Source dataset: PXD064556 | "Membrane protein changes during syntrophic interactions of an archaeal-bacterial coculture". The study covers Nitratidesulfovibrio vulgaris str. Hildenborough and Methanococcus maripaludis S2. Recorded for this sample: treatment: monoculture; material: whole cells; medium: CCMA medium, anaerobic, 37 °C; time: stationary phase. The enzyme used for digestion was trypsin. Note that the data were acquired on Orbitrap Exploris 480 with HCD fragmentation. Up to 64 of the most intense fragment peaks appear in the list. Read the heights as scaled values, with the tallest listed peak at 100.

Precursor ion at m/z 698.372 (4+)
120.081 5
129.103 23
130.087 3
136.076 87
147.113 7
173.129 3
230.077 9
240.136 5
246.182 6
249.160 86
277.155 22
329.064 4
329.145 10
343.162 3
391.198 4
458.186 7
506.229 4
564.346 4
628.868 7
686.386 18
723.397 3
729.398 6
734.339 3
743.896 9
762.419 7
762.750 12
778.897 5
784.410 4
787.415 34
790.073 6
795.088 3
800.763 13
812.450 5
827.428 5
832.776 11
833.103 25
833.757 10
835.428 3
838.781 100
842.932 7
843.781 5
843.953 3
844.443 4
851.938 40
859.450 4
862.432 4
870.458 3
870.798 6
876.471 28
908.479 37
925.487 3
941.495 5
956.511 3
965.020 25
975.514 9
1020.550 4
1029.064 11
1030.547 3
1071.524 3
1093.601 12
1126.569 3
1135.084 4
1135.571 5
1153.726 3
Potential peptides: {"YLNDVEKLLESDDELERLQNKVK": "99%"}
Calculated monoisotopic mass: 2789.4447 Da
Intensity explained: 82%
Cleavages seen: 16 of 22
Protein match: Damage-control phosphatase ARMT1-like metal-binding domain-containing protein (MMP1253, Q6LXU4)
Residues: 85-107
Taxon: Methanococcus maripaludis
Peak annotations: 147.113 y1, 246.182 y2, 564.346 y9²⁺, 628.868 y10²⁺, 686.386 y11²⁺, 743.896 y12²⁺, 787.415 y13²⁺, 851.938 y14²⁺, 908.479 y15²⁺, 965.020 y16²⁺, 1029.064 y17²⁺, 1093.601 y18²⁺, 729.398 y18³⁺, 762.419 y19³⁺, 800.763 y20³⁺, 838.781 y21³⁺, 876.471 y22³⁺, 277.155 b2, 391.198 b3, 506.229 b4, 734.339 b6, 862.432 b7, 975.514 b8, 129.103 y1-H2O, 130.087 y1-NH3, 778.897 y13-NH3²⁺, 842.932 y14-H2O²⁺, 956.511 y16-NH3²⁺, 1020.550 y17-NH3²⁺, 249.160 a2, 230.077 internal ND, 329.145 internal NDV, 343.162 internal LND, 136.076 imm(Y), 762.750 y19³⁺+i